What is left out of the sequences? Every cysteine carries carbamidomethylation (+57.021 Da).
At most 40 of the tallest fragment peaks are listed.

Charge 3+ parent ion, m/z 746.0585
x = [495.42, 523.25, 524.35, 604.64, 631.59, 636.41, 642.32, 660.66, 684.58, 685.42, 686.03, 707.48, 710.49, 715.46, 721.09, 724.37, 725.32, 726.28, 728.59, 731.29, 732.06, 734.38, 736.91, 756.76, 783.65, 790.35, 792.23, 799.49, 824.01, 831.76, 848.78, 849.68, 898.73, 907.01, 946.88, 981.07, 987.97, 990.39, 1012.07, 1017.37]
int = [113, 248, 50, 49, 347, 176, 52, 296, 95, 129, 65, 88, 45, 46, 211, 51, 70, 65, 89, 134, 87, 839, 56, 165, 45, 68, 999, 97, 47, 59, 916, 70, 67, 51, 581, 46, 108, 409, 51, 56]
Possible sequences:
  EQSPVIAAASDRLVDYLGGFK [99%]
Mods: none
Formula: C100H158N26O32
Mass error: +0.1 ppm
Intensity explained: 67%
Cleavages seen: 9 of 20
Measured neutral mass: 2235.154 Da
Assigned peaks: 792.23 -> y(15)^2+; 848.78 -> y(16)^2+; 946.88 -> y(18)^2+; 990.39 -> y(19)^2+; 631.59 -> y(18)^3+; 660.66 -> y(19)^3+; 523.25 -> b(5)-H2O; 721.09 -> y(13)^2+; 636.41 -> b(6)-H2O; 756.76 -> y(14)^2+; 685.42 -> y(12)^2+; 799.49 -> y(7); 684.58 -> y(6); 707.48 -> b(7)-H2O; 725.32 -> b(7)

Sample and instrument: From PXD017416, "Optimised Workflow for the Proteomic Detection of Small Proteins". The sample analysed here came from Bacillus subtilis subsp. subtilis str. 168. Experimental condition: strain: 168 trp+; material: cells; extract: Lys-C digest; method: LTQ Orbitrap Elite, CID. Fragmentation technique: CID. Fragment masses are of low resolution, good to about 0.5 m/z.